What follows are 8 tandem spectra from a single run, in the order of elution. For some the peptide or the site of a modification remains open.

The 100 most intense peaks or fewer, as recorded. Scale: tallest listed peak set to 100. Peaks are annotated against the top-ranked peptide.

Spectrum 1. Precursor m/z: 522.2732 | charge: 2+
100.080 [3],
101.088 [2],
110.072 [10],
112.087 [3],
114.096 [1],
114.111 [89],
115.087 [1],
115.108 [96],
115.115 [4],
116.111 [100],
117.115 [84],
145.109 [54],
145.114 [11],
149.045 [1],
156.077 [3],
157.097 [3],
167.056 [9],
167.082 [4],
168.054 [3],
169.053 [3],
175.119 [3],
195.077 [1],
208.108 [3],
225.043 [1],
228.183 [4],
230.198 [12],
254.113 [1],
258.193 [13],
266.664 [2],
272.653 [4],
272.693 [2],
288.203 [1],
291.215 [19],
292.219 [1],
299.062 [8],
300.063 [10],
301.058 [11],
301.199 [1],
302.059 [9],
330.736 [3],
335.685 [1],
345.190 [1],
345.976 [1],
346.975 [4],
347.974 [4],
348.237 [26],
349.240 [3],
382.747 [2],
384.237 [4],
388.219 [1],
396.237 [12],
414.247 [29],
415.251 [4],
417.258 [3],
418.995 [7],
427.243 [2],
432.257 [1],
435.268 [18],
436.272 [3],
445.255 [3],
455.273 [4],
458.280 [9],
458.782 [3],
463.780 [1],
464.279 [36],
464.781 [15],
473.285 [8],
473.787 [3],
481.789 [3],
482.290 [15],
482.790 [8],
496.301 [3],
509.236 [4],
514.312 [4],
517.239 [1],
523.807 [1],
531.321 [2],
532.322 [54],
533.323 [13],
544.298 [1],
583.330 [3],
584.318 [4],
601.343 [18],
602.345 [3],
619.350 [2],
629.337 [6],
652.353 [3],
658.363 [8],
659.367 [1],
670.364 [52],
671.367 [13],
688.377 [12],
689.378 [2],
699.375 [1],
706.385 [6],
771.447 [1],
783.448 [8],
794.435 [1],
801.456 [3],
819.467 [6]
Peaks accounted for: 116.111 = reporter ion; 115.108 = reporter ion; 114.111 = reporter ion; 117.115 = reporter ion; 145.109 = tag ion; 532.322 = y4; 414.247 = b3-H3PO4; 348.237 = y2; 291.215 = y1; 435.268 = y3; 601.343 = y5-H3PO4; 258.193 = b1; 533.323 = y4 M+1; 688.377 = y6-H3PO4; 230.198 = a1; 473.285 = parent-H3PO4^2; 415.251 = b3-H3PO4 M+1; 514.312 = y4-H2O; 115.115 = reporter ion; 473.787 = parent-H3PO4^2 M+1; 436.272 = y3 M+1; 602.345 = y5-H3PO4 M+1; 417.258 = y3-H2O; 349.240 = y2 M+1; 689.378 = y6-H3PO4 M+1; 266.664 = y4^2; 292.219 = y1 M+1
Candidate: [iTRAQ4plex]-ISS[Phospho]PSGK[iTRAQ4plex]
ID confidence: 0.75
Other candidates: [iTRAQ4plex]-IS[Phospho]SPSGK[iTRAQ4plex] (confidence 0.25)

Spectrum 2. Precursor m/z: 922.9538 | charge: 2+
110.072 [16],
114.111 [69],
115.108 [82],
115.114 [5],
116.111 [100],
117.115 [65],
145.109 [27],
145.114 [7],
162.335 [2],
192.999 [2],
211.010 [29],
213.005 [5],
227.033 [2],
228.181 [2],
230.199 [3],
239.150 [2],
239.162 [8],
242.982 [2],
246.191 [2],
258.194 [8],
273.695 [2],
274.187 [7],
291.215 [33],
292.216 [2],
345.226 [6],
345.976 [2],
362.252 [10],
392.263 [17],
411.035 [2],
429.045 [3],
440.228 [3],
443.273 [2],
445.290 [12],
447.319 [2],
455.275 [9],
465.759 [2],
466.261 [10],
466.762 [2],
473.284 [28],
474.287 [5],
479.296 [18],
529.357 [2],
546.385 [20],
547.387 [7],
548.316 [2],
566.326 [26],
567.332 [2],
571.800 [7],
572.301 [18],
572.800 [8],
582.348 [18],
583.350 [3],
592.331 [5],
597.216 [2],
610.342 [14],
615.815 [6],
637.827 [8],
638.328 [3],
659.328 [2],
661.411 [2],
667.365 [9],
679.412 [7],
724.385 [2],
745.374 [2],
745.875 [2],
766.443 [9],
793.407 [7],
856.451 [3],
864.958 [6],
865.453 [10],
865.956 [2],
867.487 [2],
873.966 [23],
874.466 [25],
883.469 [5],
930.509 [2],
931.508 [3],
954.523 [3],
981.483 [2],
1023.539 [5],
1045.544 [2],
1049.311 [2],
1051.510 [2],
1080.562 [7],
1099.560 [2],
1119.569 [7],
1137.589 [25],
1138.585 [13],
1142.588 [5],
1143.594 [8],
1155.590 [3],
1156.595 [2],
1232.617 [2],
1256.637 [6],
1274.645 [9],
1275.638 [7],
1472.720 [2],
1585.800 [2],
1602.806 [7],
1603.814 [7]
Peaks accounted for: 116.111 = reporter ion; 115.108 = reporter ion; 114.111 = reporter ion; 117.115 = reporter ion; 291.215 = y1; 473.284 = b3; 145.109 = tag ion; 566.326 = y4; 1137.589 = y11-H3PO4; 874.466 = parent-H3PO4^2 M+1; 873.966 = parent-H3PO4^2; 582.348 = a4; 479.296 = y3; 392.263 = y2; 110.072 = Imm-H; 610.342 = b4; 1138.585 = y11-H3PO4 M+1; 445.290 = a3; 1274.645 = y12-H3PO4; 667.365 = b5; 455.275 = b3-H2O; 766.443 = y6; 637.827 = y12-H3PO4^2; 258.194 = b1; 274.187 = y1-NH3; 679.412 = y5; 1080.562 = y10-H3PO4; 793.407 = b7-H3PO4; 1275.638 = y12-H3PO4 M+1; 345.226 = b2; 1023.539 = y9-H3PO4; 592.331 = b4-H2O; 474.287 = b3 M+1; 115.114 = reporter ion; 230.199 = a1; 638.328 = y12-H3PO4^2 M+1; 954.523 = y8; 583.350 = a4 M+1; 724.385 = b6; 745.875 = y14-H3PO4^2 M+1; 745.374 = y14-H3PO4^2; 548.316 = y4-H2O; 567.332 = y4 M+1; 867.487 = y7; 981.483 = b9-H3PO4; 292.216 = y1 M+1
Candidate: [iTRAQ4plex]-ISQHGGS[Phospho]STSLSSTK[iTRAQ4plex]
ID confidence: 0.90
Other candidates: [iTRAQ4plex]-ISQHGGSS[Phospho]TSLSSTK[iTRAQ4plex] (confidence 0.05)
Formula: C67[13C]6H126N21[15N]2O30P; Explained intensity: 74%; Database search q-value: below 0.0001

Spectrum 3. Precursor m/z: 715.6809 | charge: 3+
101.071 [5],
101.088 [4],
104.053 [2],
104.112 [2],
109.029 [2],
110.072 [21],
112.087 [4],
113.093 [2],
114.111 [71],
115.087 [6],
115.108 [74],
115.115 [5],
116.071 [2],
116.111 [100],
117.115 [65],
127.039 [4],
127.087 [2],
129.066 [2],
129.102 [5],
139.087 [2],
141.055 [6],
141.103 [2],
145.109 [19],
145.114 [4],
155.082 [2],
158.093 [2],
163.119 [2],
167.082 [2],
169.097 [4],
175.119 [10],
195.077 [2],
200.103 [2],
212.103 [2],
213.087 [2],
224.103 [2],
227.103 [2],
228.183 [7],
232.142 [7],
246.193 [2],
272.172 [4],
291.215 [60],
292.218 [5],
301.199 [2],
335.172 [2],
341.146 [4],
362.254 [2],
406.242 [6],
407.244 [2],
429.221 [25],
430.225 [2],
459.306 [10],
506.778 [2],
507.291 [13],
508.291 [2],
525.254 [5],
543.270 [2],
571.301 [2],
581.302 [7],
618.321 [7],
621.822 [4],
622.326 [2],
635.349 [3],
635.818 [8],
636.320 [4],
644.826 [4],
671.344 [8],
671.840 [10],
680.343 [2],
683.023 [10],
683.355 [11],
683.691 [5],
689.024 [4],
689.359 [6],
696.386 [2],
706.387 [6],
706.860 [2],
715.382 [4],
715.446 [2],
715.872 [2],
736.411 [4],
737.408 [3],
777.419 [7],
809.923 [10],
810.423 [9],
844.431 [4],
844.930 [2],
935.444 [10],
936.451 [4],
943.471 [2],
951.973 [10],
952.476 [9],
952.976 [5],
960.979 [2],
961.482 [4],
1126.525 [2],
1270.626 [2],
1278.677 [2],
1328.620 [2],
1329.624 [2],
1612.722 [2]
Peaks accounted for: 116.111 = reporter ion; 115.108 = reporter ion; 114.111 = reporter ion; 117.115 = reporter ion; 291.215 = y1; 429.221 = b3-H3PO4; 145.109 = tag ion; 507.291 = y3; 683.355 = parent-H3PO4^3 M+1; 809.923 = y14^2; 683.023 = parent-H3PO4^3; 671.840 = b12-H3PO4^2 M+1; 810.423 = y14^2 M+1; 635.818 = b11-H3PO4^2; 671.344 = b12-H3PO4^2; 777.419 = y6; 618.321 = y4-NH3; 232.142 = b1; 406.242 = y2; 689.359 = y5-NH3; 706.387 = y5; 683.691 = parent-H3PO4^3 M+2; 115.115 = reporter ion; 101.071 = Imm-Q; 292.218 = y1 M+1; 112.087 = Imm-R-NH3; 844.431 = y15-H3PO4^2; 636.320 = b11-H3PO4^2 M+1; 635.349 = y4; 844.930 = y15-H3PO4^2 M+1; 706.860 = b13-H3PO4^2; 430.225 = b3-H3PO4 M+1; 104.053 = Imm-M; 571.301 = b10-H3PO4^2; 200.103 = int. AQ; 1270.626 = b11-H3PO4; 508.291 = y3 M+1; 407.244 = y2 M+1
Candidate: [iTRAQ4plex]-SQS[Phospho]PLRGGMTEAAQTDK[iTRAQ4plex]
ID confidence: 0.98
Formula: C79[13C]6H146N25[15N]2O33PS; Explained intensity: 71%; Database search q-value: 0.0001

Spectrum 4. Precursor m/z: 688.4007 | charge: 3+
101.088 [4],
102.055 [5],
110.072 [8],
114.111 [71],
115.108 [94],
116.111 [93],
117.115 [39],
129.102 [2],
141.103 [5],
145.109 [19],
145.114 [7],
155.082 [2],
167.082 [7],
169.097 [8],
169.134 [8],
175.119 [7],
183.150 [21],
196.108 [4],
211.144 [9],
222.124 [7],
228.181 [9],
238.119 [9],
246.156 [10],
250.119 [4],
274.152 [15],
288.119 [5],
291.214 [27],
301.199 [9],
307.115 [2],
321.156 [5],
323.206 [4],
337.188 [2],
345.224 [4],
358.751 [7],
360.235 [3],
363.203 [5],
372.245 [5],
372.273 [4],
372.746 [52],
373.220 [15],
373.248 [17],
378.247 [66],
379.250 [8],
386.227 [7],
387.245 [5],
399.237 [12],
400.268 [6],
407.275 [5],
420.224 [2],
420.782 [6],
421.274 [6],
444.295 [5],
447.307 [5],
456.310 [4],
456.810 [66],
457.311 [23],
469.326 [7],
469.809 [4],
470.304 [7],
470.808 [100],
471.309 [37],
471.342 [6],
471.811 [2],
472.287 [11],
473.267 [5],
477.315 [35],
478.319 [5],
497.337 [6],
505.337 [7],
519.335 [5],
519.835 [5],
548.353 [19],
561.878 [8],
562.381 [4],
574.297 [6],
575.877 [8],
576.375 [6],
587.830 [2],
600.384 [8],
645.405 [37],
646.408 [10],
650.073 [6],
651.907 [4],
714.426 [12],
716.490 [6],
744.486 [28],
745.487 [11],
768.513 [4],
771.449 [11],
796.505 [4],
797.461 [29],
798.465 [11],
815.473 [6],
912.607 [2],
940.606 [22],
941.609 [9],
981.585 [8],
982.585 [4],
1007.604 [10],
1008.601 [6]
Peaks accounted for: 470.808 = b6^2; 115.108 = reporter ion; 116.111 = reporter ion; 114.111 = reporter ion; 378.247 = y2; 372.746 = b4^2; 117.115 = reporter ion; 471.309 = b6^2 M+1; 645.405 = y5; 477.315 = y3; 744.486 = b4; 291.214 = y1; 940.606 = b6; 183.150 = int. PI-CO; 145.109 = tag ion; 548.353 = y4; 373.248 = b4^2 M+1; 274.152 = b1; 373.220 = b2; 714.426 = y6-H3PO4; 472.287 = b3; 745.487 = b4 M+1; 646.408 = y5 M+1; 246.156 = a1; 211.144 = int. PI; 941.609 = b6 M+1; 169.097 = int. PA; 379.250 = y2 M+1; 575.877 = b8^2; 469.326 = int. VK[iTRAQ4plex]P; 421.274 = b5^2; 716.490 = a4; 815.473 = y7-H3PO4; 576.375 = b8^2 M+1; 471.342 = int. VVK[iTRAQ4plex]; 478.319 = y3 M+1; 519.835 = b7^2 M+1; 444.295 = a3; 102.055 = Imm-E; 519.335 = b7^2; 141.103 = int. PA-CO; 372.273 = int. VK[iTRAQ4plex]; 323.206 = y5^2; 345.224 = a2; 360.235 = y2-H2O; 471.811 = b6^2 M+2; 912.607 = a6
Candidate: [iTRAQ4plex]-EVVK[iTRAQ4plex]PVPITS[Phospho]PAVSK[iTRAQ4plex]
ID confidence: 0.95
Other candidates: [iTRAQ4plex]-EVVK[iTRAQ4plex]PVPIT[Phospho]SPAVSK[iTRAQ4plex] (confidence 0.05)
Formula: C83[13C]9H160N20[15N]3O27P; Explained intensity: 70%

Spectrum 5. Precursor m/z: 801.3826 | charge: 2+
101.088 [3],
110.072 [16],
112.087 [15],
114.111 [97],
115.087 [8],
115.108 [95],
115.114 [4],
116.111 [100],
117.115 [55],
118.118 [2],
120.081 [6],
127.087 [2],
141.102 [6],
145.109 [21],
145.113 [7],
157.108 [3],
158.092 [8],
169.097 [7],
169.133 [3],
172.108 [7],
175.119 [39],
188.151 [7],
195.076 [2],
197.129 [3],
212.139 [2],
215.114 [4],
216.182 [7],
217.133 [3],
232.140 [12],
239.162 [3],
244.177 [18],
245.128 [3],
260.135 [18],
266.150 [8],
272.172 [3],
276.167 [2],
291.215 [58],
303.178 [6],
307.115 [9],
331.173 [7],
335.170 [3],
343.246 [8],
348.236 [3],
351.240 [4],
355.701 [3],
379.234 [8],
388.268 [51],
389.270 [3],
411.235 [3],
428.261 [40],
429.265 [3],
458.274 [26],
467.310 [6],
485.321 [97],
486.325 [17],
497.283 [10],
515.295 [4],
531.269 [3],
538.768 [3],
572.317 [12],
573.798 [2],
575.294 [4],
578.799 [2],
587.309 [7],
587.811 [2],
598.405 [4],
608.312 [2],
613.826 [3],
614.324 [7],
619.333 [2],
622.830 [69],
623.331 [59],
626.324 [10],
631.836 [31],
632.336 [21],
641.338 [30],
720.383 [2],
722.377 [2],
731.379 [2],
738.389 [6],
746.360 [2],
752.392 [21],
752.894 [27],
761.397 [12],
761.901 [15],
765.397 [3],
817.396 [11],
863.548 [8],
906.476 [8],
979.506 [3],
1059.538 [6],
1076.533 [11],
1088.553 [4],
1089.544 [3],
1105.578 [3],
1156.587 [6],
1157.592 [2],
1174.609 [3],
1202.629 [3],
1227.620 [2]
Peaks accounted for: 116.111 = reporter ion; 114.111 = reporter ion; 115.108 = reporter ion; 622.830 = y11-H3PO4^2; 623.331 = y11-H3PO4^2 M+1; 117.115 = reporter ion; 428.261 = y4; 175.119 = y1; 752.894 = parent-H3PO4^2 M+1; 752.392 = parent-H3PO4^2; 145.109 = tag ion; 260.135 = b1; 112.087 = Imm-R-NH3; 232.140 = y2; 1076.533 = b8-H3PO4; 497.283 = y5-H3PO4; 626.324 = y6-H3PO4; 158.092 = y1-NH3; 331.173 = b2; 587.309 = y10-H3PO4^2; 120.081 = Imm-F; 303.178 = a2; 215.114 = y2-NH3; 575.294 = b4; 115.114 = reporter ion; 429.265 = y4 M+1; 411.235 = y4-NH3; 157.108 = y1-H2O; 538.768 = b8-H3PO4^2; 587.811 = y10-H3PO4^2 M+1; 118.118 = reporter ion M+1
Candidate: [iTRAQ4plex]-DAPFFRES[Phospho]PVGR
ID confidence: 0.99
Formula: C66[13C]3H105N19[15N]O22P; Explained intensity: 54%; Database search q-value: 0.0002

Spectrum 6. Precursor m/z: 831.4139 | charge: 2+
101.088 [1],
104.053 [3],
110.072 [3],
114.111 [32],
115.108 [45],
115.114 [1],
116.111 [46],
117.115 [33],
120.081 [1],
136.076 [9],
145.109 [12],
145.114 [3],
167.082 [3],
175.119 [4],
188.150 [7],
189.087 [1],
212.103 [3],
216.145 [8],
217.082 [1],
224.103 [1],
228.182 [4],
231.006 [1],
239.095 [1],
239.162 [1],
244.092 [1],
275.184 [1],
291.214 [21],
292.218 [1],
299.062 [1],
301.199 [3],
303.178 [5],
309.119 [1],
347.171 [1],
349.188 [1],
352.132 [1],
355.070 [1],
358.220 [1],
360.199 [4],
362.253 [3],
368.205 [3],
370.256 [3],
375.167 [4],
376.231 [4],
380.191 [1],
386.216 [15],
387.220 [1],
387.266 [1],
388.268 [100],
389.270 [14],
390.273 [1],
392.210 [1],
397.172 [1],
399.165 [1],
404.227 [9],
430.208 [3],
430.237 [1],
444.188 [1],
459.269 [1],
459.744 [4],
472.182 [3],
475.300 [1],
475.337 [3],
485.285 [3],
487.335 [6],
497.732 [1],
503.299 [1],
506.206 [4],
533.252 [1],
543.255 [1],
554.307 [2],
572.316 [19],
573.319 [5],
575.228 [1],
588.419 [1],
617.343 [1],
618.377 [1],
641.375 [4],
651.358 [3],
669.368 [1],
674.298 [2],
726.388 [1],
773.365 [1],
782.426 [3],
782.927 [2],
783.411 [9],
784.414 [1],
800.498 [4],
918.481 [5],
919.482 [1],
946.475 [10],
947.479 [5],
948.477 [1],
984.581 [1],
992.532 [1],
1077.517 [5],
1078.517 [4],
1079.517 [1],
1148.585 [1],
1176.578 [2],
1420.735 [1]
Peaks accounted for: 388.268 = y2; 116.111 = reporter ion; 115.108 = reporter ion; 117.115 = reporter ion; 114.111 = reporter ion; 291.214 = y1; 572.316 = b5-H3PO4; 386.216 = b3-H2O; 389.270 = y2 M+1; 145.109 = tag ion; 946.475 = b9-H3PO4; 783.411 = b8-H3PO4; 136.076 = Imm-Y; 404.227 = b3; 216.145 = b1; 188.150 = a1; 487.335 = y3; 1077.517 = b10-H3PO4; 947.479 = b9-H3PO4 M+1; 303.178 = b2; 573.319 = b5-H3PO4 M+1; 375.167 = int. PGGY; 506.206 = int. PGGYM; 1078.517 = b10-H3PO4 M+1; 376.231 = a3; 104.053 = Imm-M; 485.285 = b4-H2O; 782.426 = parent-H3PO4^2; 212.103 = int. PGG; 370.256 = y2-H2O; 782.927 = parent-H3PO4^2 M+1; 1176.578 = b11-H3PO4; 726.388 = b7-H3PO4; 475.300 = a4; 115.114 = reporter ion; 992.532 = y8; 292.218 = y1 M+1; 503.299 = b4; 189.087 = int. ST; 784.414 = b8-H3PO4 M+1; 352.132 = int. GYM; 387.220 = b3-H2O M+1; 1079.517 = b10-H3PO4 M+2; 669.368 = b6-H3PO4; 618.377 = y4; 948.477 = b9-H3PO4 M+2; 275.184 = a2; 390.273 = y2 M+2
Candidate: [iTRAQ4plex]-ASTVS[Phospho]PGGYMVPK[iTRAQ4plex]
ID confidence: 0.99
Formula: C65[13C]6H117N16[15N]2O23PS; Explained intensity: 83%; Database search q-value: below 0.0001

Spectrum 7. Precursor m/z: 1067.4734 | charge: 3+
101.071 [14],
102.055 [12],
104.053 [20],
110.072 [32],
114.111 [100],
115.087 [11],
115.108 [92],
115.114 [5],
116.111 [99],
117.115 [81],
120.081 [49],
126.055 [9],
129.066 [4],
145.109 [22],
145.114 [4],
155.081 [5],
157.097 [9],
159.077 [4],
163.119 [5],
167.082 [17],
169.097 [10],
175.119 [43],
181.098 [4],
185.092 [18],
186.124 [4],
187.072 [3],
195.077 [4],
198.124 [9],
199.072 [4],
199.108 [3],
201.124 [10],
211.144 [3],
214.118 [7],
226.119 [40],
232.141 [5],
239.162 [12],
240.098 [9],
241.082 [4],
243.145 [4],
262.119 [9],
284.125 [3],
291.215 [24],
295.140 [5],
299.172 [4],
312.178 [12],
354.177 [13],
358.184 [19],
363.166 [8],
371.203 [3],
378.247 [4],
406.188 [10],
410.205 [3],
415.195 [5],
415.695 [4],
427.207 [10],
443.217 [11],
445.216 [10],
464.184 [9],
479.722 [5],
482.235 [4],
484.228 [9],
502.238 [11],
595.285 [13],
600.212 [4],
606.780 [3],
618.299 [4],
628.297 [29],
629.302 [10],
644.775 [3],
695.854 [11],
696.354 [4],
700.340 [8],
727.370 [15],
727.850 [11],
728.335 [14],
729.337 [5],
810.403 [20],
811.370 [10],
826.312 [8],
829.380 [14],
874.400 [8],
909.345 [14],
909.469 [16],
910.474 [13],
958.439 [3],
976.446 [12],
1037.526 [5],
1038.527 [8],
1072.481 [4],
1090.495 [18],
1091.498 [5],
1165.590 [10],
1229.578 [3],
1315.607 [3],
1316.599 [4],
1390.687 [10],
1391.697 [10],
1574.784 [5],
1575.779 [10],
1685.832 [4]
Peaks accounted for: 114.111 = reporter ion; 116.111 = reporter ion; 115.108 = reporter ion; 117.115 = reporter ion; 120.081 = Imm-F; 175.119 = y1; 226.119 = int. PQ; 110.072 = Imm-H; 628.297 = y5; 145.109 = tag ion; 104.053 = Imm-M; 810.403 = y7-CH4SO; 358.184 = b3-H3PO4; 185.092 = int. PS; 1090.495 = b10-H3PO4; 167.082 = int. PS-H2O; 909.469 = y8-CH4SO; 727.370 = y6; 728.335 = b7-H3PO4; 101.071 = Imm-Q; 829.380 = b8-H3PO4; 909.345 = b8-H2O; 910.474 = y8-CH4SO M+1; 354.177 = int. PQQ; 312.178 = y2; 976.446 = b9-H3PO4; 102.055 = Imm-E; 502.238 = b5-H3PO4; 727.850 = y12^2; 695.854 = y12-CH4SO^2; 443.217 = y3; 445.216 = b4-H3PO4; 629.302 = y5 M+1; 1165.590 = y10-CH4SO; 198.124 = int. PQ-CO; 262.119 = int. FN; 157.097 = int. VG; 363.166 = int. TFN; 874.400 = y7; 826.312 = b7; 214.118 = int. NV; 155.081 = int. GP; 232.141 = b1; 1574.784 = y14-CH4SO; 1037.526 = y9-CH4SO; 1091.498 = b10-H3PO4 M+1; 729.337 = b7-H3PO4 M+1; 115.114 = reporter ion; 482.235 = int. PQQQ; 696.354 = y12-CH4SO^2 M+1; 600.212 = b5; 186.124 = int. NV-CO; 606.780 = y10-NH3^2; 410.205 = int. PSPQ; 1229.578 = y10; 284.125 = int. GPE
Candidate: [iTRAQ4plex]-SGS[Phospho]SGPETFNVGSMPSPQQQVM[Oxidation]VGQMHR
ID confidence: 0.75
Other candidates: [iTRAQ4plex]-SGSS[Phospho]GPETFNVGSMPSPQQQVM[Oxidation]VGQMHR (confidence 0.15); [iTRAQ4plex]-S[Phospho]GSSGPETFNVGSMPSPQQQVM[Oxidation]VGQMHR (confidence 0.10)

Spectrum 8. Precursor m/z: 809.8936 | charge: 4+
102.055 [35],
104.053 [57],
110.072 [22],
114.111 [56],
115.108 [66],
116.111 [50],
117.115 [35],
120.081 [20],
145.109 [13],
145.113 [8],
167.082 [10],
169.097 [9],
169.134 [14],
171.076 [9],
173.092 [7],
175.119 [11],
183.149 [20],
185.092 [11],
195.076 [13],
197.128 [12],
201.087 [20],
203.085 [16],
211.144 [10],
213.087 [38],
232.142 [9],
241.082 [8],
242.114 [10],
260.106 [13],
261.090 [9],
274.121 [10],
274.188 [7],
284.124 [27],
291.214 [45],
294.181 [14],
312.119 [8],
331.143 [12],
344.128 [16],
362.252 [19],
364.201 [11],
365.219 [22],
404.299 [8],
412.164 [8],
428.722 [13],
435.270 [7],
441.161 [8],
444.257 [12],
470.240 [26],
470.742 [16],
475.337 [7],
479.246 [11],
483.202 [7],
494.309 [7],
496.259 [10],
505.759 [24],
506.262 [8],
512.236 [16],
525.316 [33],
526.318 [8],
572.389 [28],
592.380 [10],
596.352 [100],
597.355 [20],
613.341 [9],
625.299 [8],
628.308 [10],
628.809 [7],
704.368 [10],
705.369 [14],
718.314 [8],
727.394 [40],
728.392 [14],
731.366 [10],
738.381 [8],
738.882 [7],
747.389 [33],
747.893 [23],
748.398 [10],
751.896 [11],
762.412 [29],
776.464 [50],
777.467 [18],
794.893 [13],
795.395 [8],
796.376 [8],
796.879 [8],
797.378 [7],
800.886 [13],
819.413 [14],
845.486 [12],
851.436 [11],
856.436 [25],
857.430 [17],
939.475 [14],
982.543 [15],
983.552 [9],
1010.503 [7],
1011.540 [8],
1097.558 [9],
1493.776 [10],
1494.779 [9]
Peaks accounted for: 596.352 = b5; 115.108 = reporter ion; 104.053 = Imm-M; 114.111 = reporter ion; 116.111 = reporter ion; 776.464 = y6; 291.214 = y1; 727.394 = b6; 117.115 = reporter ion; 102.055 = Imm-E; 747.389 = y13-H3PO4^2; 525.316 = b4; 284.124 = int. PDA; 856.436 = b7; 747.893 = y13-H3PO4^2 M+1; 110.072 = Imm-H; 365.219 = int. PPVA; 597.355 = b5 M+1; 777.467 = y6 M+1; 512.236 = int. PDALD; 982.543 = y8-H3PO4; 294.181 = int. PPV; 939.475 = b8-H2O; 728.392 = b6 M+1; 260.106 = int. GMA; 145.109 = tag ion; 331.143 = int. GMAA; 845.486 = y7-H3PO4; 1493.776 = y13-H3PO4; 274.121 = int. MAA; 496.259 = int. PPVAM; 592.380 = y4; 748.398 = y13-H3PO4^2 M+2; 983.552 = y8-H3PO4 M+1; 1494.779 = y13-H3PO4 M+1; 232.142 = b1; 625.299 = int. PPVAME; 526.318 = b4 M+1; 796.376 = y13^2; 404.299 = y2; 796.879 = y13^2 M+1; 274.188 = y1-NH3; 1010.503 = b9-H2O; 797.378 = y13^2 M+2
Candidate: [iTRAQ4plex]-SPPVAMETASTGMAAVPDALDHS[Phospho]PSSTLK[iTRAQ4plex]
ID confidence: 0.99
Formula: C129[13C]6H223N34[15N]2O49PS2; Explained intensity: 59%; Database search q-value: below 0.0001

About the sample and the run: Species of origin: Mus musculus. Sample conditions: material: primary astrocytes; extract: singly phosphorylated peptides; fraction: 2. The peptides result from digestion with trypsin. Instrument = Q Exactive.